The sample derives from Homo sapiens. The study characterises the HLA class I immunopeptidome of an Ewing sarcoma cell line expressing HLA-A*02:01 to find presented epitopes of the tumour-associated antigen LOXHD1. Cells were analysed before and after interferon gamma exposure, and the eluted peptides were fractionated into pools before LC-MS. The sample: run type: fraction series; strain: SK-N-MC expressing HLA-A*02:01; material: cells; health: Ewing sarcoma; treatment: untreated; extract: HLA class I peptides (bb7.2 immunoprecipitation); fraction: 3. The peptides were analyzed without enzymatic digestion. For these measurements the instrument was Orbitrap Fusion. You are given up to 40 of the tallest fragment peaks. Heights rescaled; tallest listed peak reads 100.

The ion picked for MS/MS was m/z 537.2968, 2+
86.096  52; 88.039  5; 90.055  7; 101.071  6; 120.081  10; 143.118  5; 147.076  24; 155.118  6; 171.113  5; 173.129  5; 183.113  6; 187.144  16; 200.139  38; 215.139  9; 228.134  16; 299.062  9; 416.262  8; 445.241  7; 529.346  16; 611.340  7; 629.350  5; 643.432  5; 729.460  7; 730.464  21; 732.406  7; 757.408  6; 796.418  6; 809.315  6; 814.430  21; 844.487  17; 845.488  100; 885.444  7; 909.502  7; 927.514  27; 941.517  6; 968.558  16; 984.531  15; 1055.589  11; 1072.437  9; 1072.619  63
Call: TLAETIQGLGA
Posterior probability: 99%
PTMs: none; Elemental formula: C46H80N12O17; Monoisotopic mass: 1072.5764 Da; Explained intensity: 35%; Backbone bonds with an ion: 6 of 10; From protein: Importin-4 (IPO4, Q8TEX9); Residues the ladder does not order: T1-L2, A3-I6
Peak assignments:
- y1 +A, 90.055
- y2 +G, 147.076
- y5 +QGL, 445.241
- b2 +TL, 215.139
- b6, 629.350
- b7 +Q, 757.408
- b8 +G, 814.430
- b9 +L, 927.514
- b10 +G, 984.531
- b6-H2O, 611.340
- b8-H2O, 796.418
- b9-H2O, 909.502
- a2, 187.144
- imm(L/I), 86.096
- imm(Q), 101.071
Further peaks fit a co-eluting peptide: NIDSIIQRL, charge 2, m/z 536.31; its peaks: b2 228.134, y3 416.262, y4 529.346, y6 729.460, y7 844.487